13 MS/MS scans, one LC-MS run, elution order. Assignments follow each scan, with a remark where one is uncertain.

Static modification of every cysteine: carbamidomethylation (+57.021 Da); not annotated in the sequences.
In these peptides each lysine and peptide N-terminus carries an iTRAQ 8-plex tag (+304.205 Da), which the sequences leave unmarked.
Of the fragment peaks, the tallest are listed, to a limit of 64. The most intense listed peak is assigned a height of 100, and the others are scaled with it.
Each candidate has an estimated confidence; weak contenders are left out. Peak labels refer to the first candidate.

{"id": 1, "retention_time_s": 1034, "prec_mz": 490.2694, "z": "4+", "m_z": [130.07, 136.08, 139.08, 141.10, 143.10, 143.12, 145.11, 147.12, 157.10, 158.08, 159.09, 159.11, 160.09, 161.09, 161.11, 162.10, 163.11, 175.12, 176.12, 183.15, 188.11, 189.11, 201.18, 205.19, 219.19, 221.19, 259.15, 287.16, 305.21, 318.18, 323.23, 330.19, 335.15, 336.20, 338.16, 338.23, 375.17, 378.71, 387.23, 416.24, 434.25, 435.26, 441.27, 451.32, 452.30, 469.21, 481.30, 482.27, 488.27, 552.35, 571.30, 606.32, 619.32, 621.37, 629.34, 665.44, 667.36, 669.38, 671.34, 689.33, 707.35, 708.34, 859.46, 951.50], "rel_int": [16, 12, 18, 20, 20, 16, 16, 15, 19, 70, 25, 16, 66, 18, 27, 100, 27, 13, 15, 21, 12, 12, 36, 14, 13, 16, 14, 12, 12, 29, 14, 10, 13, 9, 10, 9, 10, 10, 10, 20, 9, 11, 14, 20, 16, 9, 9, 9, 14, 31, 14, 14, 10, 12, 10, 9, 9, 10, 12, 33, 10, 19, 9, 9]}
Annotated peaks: nothing assigned
Candidate sequences: no reliable match
Precursor neutral mass: 1957.048 Da

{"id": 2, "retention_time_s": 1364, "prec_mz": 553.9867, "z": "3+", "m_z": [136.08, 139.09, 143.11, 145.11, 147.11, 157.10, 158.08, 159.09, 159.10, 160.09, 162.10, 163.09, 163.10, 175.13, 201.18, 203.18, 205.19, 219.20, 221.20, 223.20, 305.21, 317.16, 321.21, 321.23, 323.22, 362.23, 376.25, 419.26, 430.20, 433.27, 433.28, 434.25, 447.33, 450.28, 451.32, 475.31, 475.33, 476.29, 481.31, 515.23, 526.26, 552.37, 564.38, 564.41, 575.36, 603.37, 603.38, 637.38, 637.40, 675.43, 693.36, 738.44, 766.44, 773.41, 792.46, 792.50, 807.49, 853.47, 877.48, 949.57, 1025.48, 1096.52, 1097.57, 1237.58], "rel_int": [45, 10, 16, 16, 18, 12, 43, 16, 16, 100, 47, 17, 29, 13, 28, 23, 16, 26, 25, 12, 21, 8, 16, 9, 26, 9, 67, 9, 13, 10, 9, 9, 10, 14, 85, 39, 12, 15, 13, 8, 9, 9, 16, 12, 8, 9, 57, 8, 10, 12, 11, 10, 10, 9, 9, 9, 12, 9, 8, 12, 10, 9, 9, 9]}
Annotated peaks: nothing assigned
Candidate sequences: not identified
Precursor neutral mass: 1658.938 Da

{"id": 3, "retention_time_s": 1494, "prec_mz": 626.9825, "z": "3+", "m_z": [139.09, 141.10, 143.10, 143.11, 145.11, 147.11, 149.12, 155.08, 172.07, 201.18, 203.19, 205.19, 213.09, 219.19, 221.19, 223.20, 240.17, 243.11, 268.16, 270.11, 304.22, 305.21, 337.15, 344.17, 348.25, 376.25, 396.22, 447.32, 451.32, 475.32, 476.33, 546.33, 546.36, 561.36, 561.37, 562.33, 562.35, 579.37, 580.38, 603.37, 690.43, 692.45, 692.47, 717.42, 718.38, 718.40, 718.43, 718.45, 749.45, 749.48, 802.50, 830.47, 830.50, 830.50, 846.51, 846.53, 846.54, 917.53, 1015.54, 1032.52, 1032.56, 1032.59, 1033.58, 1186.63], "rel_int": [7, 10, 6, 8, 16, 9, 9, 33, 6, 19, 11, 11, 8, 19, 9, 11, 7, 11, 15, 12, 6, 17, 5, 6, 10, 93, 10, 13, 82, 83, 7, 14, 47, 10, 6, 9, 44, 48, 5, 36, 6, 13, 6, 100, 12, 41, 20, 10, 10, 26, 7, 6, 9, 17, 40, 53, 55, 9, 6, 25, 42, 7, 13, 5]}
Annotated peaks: nothing assigned
Candidate sequences: no confident match
Precursor neutral mass: 1877.926 Da

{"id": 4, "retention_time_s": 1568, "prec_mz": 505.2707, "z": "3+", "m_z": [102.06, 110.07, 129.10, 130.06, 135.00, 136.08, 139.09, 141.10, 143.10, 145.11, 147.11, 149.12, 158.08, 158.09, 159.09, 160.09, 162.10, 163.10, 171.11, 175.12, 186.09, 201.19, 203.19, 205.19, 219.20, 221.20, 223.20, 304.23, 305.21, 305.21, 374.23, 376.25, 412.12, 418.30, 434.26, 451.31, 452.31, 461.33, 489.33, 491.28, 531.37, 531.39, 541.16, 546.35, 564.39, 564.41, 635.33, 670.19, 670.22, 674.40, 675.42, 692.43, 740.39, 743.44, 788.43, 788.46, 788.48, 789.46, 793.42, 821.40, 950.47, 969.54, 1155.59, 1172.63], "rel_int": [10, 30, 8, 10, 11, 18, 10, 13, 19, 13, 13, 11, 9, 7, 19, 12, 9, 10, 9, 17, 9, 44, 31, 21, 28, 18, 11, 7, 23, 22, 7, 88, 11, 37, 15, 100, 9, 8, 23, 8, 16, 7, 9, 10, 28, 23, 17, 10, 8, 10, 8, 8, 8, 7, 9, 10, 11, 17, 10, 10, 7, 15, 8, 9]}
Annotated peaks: nothing assigned
Candidate sequences: no confident match
Precursor neutral mass: 1512.790 Da

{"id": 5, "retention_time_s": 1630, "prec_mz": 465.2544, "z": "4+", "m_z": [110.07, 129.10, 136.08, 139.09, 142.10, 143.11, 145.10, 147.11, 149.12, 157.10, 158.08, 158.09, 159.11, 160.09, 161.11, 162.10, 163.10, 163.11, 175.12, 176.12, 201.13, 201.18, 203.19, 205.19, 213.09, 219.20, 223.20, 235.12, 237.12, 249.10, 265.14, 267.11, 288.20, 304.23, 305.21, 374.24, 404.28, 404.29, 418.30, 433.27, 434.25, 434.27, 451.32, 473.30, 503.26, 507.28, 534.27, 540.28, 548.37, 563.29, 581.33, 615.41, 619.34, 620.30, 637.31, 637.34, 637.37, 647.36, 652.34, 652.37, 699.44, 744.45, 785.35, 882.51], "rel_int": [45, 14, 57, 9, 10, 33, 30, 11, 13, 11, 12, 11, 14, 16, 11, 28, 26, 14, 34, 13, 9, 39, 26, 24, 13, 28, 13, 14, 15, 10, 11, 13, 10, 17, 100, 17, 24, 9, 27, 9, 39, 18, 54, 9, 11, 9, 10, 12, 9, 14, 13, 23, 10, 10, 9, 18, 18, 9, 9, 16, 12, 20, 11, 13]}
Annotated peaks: nothing assigned
Candidate sequences: unidentified
Precursor neutral mass: 1856.988 Da

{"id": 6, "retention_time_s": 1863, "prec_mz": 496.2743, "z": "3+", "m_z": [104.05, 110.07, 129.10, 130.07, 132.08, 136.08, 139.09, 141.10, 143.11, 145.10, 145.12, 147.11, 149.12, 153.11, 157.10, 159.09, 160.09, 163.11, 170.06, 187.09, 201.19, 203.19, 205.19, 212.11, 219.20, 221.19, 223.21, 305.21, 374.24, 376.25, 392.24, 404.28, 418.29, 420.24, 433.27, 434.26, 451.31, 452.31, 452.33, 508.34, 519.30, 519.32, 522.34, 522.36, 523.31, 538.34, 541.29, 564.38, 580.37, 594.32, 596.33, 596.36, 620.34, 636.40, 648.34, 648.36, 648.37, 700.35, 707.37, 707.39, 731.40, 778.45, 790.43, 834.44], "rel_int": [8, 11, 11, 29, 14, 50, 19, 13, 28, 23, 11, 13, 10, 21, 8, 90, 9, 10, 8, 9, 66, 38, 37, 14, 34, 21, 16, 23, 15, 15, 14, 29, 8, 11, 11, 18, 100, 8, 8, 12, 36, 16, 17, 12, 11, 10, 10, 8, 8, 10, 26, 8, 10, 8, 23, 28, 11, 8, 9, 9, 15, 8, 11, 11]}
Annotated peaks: y1 +K at 451.31; y2 +A at 522.36; y4++ +WM at 420.24; b1 +V at 404.28; b2 +D at 519.30; b3 +E at 648.36; b4 +W at 834.44; a3 at 620.34; imm M at 104.05; imm W at 159.09; intact tag at 305.21
Candidate sequences:
- VDEWMAK (0.65)
Precursor neutral mass: 1485.801 Da

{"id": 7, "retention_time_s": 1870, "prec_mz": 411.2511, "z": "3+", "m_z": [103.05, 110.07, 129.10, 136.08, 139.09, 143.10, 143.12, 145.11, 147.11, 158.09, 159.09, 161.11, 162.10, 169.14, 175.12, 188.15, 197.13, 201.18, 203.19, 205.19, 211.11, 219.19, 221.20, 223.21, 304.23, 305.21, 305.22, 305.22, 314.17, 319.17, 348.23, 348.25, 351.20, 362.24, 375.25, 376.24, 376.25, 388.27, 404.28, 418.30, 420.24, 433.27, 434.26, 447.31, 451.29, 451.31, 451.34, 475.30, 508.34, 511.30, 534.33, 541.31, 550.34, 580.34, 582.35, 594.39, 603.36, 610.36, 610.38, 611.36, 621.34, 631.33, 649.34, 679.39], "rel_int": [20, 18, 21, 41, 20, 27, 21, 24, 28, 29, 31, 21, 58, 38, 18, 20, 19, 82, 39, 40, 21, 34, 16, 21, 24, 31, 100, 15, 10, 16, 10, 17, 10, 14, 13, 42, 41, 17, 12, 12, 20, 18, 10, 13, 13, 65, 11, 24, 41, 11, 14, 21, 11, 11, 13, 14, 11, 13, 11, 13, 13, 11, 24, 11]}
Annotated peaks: nothing assigned
Candidate sequences: no peptide assigned
Precursor neutral mass: 1230.731 Da

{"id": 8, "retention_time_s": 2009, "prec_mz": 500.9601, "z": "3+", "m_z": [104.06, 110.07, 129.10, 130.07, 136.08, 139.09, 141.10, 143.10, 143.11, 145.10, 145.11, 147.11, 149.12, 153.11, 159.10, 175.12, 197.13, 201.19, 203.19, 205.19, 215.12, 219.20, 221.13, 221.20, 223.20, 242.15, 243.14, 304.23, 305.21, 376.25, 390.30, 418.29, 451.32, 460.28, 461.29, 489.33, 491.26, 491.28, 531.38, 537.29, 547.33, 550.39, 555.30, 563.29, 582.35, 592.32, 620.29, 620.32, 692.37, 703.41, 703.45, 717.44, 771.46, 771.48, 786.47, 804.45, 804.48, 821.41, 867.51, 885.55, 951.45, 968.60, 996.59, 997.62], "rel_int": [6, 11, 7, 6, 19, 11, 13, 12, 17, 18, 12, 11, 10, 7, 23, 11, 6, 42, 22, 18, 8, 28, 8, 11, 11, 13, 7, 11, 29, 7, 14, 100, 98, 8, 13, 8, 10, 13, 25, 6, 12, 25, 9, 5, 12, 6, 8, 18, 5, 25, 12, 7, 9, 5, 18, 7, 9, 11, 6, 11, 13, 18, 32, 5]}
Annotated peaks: nothing assigned
Candidate sequences: unassigned
Precursor neutral mass: 1499.858 Da

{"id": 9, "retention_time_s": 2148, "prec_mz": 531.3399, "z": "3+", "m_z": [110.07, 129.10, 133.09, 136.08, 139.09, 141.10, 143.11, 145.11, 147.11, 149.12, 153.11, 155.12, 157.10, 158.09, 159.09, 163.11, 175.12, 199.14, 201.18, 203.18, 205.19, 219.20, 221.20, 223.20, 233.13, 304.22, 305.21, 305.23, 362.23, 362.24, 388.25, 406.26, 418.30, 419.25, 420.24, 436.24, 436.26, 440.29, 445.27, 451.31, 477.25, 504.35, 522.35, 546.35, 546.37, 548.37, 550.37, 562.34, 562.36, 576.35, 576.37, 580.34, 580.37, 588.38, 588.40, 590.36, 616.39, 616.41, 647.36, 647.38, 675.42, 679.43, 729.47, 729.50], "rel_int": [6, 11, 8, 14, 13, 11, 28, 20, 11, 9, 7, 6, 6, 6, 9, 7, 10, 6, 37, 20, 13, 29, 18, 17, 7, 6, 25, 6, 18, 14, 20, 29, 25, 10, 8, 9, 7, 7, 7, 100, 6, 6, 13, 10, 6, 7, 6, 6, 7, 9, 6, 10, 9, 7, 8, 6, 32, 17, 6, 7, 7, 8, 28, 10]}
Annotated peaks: y1 +K at 451.31; y2 +E at 580.37; y3 +V at 679.43; b1 +T at 406.26; b3 +PL at 616.39; b4 +I at 729.47; y2-H2O at 562.36; a3 at 588.40; intact tag at 305.21
Candidate sequences:
- TPLILAVEK (0.80)
Precursor neutral mass: 1590.998 Da

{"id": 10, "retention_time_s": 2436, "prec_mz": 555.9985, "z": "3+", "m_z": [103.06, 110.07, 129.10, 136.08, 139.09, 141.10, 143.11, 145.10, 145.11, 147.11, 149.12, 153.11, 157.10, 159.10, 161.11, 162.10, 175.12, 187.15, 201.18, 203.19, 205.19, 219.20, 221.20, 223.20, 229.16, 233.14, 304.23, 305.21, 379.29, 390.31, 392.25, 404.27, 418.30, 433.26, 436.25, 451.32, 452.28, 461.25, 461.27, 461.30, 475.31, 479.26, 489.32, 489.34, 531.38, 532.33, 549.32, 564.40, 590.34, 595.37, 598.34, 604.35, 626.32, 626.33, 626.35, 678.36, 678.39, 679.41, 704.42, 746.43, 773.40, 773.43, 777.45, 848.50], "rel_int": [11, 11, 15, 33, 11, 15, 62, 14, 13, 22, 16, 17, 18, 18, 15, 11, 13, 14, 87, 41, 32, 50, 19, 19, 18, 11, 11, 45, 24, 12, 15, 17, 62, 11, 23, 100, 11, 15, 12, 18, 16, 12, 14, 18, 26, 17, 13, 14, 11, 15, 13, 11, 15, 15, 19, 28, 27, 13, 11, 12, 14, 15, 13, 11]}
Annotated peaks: nothing assigned
Candidate sequences: none found
Precursor neutral mass: 1664.974 Da

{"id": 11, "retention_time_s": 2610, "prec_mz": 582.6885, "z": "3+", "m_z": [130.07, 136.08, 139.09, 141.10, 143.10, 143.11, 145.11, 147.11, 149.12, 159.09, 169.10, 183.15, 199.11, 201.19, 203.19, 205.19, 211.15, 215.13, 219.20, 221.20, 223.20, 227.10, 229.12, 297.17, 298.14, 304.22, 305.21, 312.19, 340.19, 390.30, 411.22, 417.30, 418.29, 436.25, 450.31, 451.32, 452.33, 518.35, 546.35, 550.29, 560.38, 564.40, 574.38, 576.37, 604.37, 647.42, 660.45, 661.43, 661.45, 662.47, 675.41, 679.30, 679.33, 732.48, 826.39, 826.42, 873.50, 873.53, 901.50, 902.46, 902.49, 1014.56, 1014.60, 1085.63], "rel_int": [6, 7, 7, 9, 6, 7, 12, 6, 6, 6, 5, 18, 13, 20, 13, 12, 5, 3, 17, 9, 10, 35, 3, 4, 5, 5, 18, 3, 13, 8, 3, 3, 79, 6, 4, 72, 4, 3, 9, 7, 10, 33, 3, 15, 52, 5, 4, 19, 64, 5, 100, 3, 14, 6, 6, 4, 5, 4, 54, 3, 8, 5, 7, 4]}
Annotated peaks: nothing assigned
Candidate sequences: none found
Precursor neutral mass: 1745.044 Da

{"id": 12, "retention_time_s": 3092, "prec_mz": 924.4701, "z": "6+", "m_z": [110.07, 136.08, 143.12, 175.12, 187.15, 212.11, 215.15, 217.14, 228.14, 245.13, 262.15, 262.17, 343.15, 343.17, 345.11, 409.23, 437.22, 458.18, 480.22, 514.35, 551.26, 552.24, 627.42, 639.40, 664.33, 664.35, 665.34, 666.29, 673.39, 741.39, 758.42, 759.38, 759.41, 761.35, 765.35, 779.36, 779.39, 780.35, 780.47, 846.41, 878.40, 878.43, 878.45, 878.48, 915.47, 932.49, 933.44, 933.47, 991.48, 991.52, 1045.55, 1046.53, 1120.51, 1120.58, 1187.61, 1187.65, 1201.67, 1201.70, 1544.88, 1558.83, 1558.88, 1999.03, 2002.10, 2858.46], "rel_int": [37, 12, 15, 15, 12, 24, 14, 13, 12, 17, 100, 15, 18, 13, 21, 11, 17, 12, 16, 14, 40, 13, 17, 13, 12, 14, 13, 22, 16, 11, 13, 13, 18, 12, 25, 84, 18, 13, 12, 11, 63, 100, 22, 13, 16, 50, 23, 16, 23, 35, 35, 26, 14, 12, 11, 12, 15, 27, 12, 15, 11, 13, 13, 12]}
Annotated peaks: nothing assigned
Candidate sequences: unassigned
Precursor neutral mass: 5540.777 Da

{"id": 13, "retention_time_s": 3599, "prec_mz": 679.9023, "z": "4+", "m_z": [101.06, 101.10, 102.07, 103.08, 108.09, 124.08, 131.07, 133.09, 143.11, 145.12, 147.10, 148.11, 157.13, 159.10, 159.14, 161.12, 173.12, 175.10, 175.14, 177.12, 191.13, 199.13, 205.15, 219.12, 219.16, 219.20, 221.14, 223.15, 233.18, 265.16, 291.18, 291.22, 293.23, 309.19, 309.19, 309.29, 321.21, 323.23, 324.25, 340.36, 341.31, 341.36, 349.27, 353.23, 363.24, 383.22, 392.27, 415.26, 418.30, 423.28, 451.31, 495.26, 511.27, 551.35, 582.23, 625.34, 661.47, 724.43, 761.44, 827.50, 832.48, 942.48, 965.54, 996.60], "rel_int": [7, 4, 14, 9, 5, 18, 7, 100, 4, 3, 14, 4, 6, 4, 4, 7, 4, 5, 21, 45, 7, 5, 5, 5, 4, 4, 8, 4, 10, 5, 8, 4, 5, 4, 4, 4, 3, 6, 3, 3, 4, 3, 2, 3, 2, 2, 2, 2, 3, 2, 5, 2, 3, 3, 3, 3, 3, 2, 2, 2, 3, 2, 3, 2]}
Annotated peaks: nothing assigned
Candidate sequences: unknown
Precursor neutral mass: 2715.580 Da

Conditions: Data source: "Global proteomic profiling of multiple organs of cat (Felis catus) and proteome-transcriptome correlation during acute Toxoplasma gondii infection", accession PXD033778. Organism: Felis catus. Experimental condition: time: 7 days post-infection. Peptides were produced with trypsin as the protease. The data come from TripleTOF 5600.